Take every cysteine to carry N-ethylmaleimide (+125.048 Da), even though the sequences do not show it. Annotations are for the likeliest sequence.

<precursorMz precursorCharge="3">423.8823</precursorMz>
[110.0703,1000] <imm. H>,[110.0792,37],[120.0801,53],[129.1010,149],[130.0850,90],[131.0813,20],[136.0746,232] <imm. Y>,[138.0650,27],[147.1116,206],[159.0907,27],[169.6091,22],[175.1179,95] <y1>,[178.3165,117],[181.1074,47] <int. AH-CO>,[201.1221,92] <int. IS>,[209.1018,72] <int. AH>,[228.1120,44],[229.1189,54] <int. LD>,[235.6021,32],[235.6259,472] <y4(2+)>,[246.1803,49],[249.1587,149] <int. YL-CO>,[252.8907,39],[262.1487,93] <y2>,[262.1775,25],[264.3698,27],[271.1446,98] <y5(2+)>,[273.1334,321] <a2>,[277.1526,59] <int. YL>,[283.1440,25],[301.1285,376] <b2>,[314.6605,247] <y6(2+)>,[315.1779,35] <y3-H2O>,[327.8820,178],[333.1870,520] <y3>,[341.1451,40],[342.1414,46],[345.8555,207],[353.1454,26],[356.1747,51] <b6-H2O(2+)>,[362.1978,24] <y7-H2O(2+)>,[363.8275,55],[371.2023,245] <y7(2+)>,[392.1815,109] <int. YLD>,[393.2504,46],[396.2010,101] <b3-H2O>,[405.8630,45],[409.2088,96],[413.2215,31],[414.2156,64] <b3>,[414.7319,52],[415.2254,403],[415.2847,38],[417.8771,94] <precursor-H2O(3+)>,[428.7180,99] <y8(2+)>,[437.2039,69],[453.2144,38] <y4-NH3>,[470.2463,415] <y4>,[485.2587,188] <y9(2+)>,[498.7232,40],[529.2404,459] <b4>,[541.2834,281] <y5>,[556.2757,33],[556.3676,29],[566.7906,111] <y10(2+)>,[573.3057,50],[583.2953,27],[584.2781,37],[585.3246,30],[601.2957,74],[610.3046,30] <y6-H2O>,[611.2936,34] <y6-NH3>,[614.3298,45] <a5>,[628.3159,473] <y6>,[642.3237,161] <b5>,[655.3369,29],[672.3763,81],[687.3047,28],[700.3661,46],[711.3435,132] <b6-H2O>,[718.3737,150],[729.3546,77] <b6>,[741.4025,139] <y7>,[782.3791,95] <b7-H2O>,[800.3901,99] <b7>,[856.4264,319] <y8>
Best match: HYLDISAHASR
Certainty: 0.99
Modifications: none
Chemical formula: C55H84N18O17
Intensity explained: 73%
Backbone bonds with an ion: 10 of 10
Measured neutral mass: 1268.625 Da

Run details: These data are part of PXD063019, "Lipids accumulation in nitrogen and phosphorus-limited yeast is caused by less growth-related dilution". Species listed for the study: Yarrowia lipolytica and Rhodotorula toruloides. Recorded for this sample: strain: IFO0880; material: cells; method: label-free data-dependent acquisition, Orbitrap Fusion Lumos. Digestion of the proteins employed trypsin. MS2 fragmentation method: HCD.